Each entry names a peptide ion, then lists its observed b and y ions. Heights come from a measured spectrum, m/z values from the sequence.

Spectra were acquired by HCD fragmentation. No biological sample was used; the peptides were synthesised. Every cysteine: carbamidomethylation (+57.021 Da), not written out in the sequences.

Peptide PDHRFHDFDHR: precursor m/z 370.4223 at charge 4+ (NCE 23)
(156.593,75) <y2(2+)>
(175.119,134) <y1>
(213.087,358) <b2>
(287.640,134) <y4(2+)>
(302.472,104) <b7(3+)>
(312.178,462) <y2>
(345.154,60) <y5(2+)>
(389.837,119) <b9(3+)>
(395.691,15) <b6(2+)>
(422.867,999) <y9(3+)>
(427.205,119) <y3>
(435.523,15) <b10(3+)>
(453.204,253) <b7(2+)>
(461.210,567) <y10(3+)>
(526.738,45) <b8(2+)>
(565.268,15) <y8(2+)>
(574.273,60) <y4>
(584.252,60) <b9(2+)>
(689.300,60) <y5>

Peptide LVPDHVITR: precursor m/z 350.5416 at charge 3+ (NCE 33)
(175.119,859) <y1>
(213.160,150) <b2>
(276.167,310) <y2>
(313.193,729) <y5(2+)>
(370.706,290) <y6(2+)>
(389.251,929) <y3>
(419.233,320) <y7(2+)>
(488.319,999) <y4>
(562.298,20) <b5>
(625.378,629) <y5>
(740.405,460) <y6>

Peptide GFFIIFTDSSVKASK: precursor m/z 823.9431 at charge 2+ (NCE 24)
(147.113,60) <y1>
(205.097,70) <b2>
(234.145,110) <y2>
(305.182,130) <y3>
(352.166,909) <b3>
(433.277,110) <y4>
(465.250,749) <b4>
(532.345,40) <y5>
(535.280,30) <y10(2+)>
(578.334,330) <b5>
(591.822,120) <y11(2+)>
(619.377,40) <y6>
(648.364,200) <y12(2+)>
(706.409,180) <y7>
(721.898,240) <y13(2+)>
(725.402,100) <b6>
(795.432,20) <y14(2+)>
(821.436,230) <y8>
(826.450,50) <b7>
(922.484,509) <y9>
(941.477,40) <b8>
(1028.509,20) <b9>
(1069.552,999) <y10>
(1182.636,609) <y11>
(1295.721,140) <y12>
(1342.704,10) <b12>
(1413.741,50) <b13>
(1442.789,20) <y13>
(1500.773,40) <b14>

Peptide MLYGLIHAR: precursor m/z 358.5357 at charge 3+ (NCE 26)
(175.119,100) <y1>
(192.111,110) <y3(2+)>
(245.132,120) <b2>
(246.156,160) <y2>
(248.653,120) <y4(2+)>
(305.195,140) <y5(2+)>
(333.706,500) <y6(2+)>
(383.215,689) <y3>
(415.238,999) <y7(2+)>
(465.217,10) <b4>
(471.780,200) <y8(2+)>
(496.299,569) <y4>
(609.383,190) <y5>
(666.405,979) <y6>
(829.468,180) <y7>

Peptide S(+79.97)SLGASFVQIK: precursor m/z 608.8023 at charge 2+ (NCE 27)
(147.113,60) <y1>
(255.038,40) <b2>
(260.197,60) <y2>
(368.122,150) <b3>
(388.255,70) <y3>
(425.143,40) <b4>
(481.787,50) <y9(2+)>
(634.392,90) <y5>
(721.424,280) <y6>
(792.461,170) <y7>
(849.483,999) <y8>
(962.567,60) <y9>
(1049.599,20) <y10>

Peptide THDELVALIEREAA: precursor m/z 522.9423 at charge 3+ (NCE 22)
(161.092,90) <y2>
(239.114,30) <b2>
(344.685,300) <y6(2+)>
(348.172,140) <b6(2+)>
(383.690,330) <b7(2+)>
(401.227,210) <y7(2+)>
(436.745,140) <y8(2+)>
(440.232,360) <b8(2+)>
(446.236,150) <y4>
(483.183,50) <b4>
(496.774,120) <b9(2+)>
(575.278,869) <y5>
(596.267,370) <b5>
(639.346,70) <b11(2+)>
(688.362,999) <y6>
(695.336,430) <b6>
(703.867,390) <b12(2+)>
(739.386,400) <b13(2+)>
(766.373,899) <b7>
(801.446,260) <y7>
(872.484,200) <y8>
(879.457,470) <b8>